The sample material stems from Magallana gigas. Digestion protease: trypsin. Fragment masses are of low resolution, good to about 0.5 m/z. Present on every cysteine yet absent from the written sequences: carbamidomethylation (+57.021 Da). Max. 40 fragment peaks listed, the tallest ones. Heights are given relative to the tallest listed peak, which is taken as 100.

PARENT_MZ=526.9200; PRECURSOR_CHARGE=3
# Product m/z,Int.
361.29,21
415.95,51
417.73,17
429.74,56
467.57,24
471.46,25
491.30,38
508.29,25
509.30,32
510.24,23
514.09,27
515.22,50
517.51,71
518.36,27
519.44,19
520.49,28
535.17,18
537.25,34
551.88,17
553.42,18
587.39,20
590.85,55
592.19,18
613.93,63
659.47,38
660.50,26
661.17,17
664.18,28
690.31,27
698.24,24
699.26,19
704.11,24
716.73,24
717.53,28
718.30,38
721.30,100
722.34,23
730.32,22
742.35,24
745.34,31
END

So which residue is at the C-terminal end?
K (lysine).

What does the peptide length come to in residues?
Peptide length = 14 residues.

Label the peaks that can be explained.
535.17	y4
664.18	y5 +E
721.30	y6 +G
361.29	y6++
417.73	y7++ +L
690.31	y12++
515.22	b5
745.34	b7 +DD
429.74	b8++ +L
587.39	b11++ +GEE
716.73	b13++ +MQ
722.34	y6 13C

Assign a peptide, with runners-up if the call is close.
#1 AKAPFDDLGEEMQK, very high

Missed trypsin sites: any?
1 left uncut: after K2.